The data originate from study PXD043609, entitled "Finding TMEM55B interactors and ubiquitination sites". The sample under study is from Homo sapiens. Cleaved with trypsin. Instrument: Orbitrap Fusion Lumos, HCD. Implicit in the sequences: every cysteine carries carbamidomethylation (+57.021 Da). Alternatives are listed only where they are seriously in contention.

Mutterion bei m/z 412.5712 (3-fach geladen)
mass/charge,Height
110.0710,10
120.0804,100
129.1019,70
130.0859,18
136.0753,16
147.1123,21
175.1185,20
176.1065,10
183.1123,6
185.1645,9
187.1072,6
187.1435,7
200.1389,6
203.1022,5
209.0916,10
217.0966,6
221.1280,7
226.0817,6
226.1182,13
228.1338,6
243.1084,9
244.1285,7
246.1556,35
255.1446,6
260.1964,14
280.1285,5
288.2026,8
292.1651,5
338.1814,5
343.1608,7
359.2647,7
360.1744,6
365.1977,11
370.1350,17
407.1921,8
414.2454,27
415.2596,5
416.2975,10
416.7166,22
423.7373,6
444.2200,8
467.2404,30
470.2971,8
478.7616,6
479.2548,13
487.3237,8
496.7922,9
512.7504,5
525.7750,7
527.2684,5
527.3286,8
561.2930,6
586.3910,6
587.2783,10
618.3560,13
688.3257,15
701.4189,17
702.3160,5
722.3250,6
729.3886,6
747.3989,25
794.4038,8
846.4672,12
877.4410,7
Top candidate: DKYKDVQVLK
Est. probability: 99%
Modifications: none
Calculated monoisotopic mass: 1234.6921 Da
Precursor mass error: -0.3 ppm
Source protein: Tetratricopeptide repeat protein 27 (TTC27, Q6P3X3)
Protein positions: 660-669
Residues whose order the peaks leave open: D1-K2
Assigned peaks:
ion	m/z
y1	147.11
y2	260.20
y3	359.26
y4	487.32
y5	586.39
y6	701.42
y7++	415.26
y8++	496.79
b2	244.13
b3	407.19
b7	877.44
y1-H2O	129.10
y1-NH3	130.09
y4-NH3	470.30
b2-H2O	226.12
prec++	618.36
int DVQ	343.16
Y immonium	136.08